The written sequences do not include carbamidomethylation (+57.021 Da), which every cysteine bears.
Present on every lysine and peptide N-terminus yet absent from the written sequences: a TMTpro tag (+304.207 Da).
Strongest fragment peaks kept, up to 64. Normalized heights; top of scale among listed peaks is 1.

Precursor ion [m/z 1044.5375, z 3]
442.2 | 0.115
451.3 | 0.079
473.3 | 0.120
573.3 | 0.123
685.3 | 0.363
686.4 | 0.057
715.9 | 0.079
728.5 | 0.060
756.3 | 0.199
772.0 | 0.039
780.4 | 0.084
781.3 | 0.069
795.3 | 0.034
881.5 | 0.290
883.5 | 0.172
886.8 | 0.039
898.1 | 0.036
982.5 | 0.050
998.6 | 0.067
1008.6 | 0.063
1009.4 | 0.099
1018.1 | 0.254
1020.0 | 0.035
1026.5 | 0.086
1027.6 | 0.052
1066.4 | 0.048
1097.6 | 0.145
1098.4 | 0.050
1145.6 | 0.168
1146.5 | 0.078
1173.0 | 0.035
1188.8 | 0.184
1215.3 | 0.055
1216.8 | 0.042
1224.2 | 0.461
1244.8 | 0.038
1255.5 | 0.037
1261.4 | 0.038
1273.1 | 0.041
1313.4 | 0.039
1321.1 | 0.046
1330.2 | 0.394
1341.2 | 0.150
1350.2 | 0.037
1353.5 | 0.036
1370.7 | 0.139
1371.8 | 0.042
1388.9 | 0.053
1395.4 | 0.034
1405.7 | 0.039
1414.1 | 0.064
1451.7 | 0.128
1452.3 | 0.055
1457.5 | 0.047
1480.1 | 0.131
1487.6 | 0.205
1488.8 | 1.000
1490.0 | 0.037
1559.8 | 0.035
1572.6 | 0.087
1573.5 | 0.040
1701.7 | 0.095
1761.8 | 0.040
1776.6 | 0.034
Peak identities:
451.3  y1 +K
883.5  y2 +K
442.2  y2^2+
998.6  y3 +D
1145.6  y4 +F
573.3  y4^2+
1244.8  y5 +V
715.9  y6^2+ +W
1559.8  y7 +E
780.4  y7^2+
1761.8  y9 +SD
1018.1  y12^2+ +TGD
1188.8  y15^2+ +PED
1224.2  y16^2+ +A
1330.2  y18^2+ +PD
473.3  b2 +PA
685.3  b4 +PD
756.3  b5 +A
982.5  b7 +PE
1097.6  b8 +D
1255.5  b10 +TG
1370.7  b11 +D
1457.5  b12 +S
1572.6  b13 +D
1701.7  b14 +E
1341.2  b19^2+
1321.1  y18-18^2+
1009.4  y12-18^2+ or y12-17^2+
686.4  b4 isotope
1146.5  y4 isotope
1371.8  b11 isotope
1573.5  b13 isotope
Ranked matches:
  PAPDAPEDTGDSDEWVFDKK - 0.99
PTMs: only the fixed ones
Formula: C121[13C]21H214N26[15N]6O46
Monoisotopic mass: 3130.5917 Da
Mass error: -0.3 ppm
Bonds covered: 15 of 19
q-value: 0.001

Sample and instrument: The origin of the sample is Homo sapiens. Protease: trypsin. Fragmentation was carried out by CID, with Orbitrap Fusion Lumos as the instrument. Fragment tolerance: 0.5 m/z.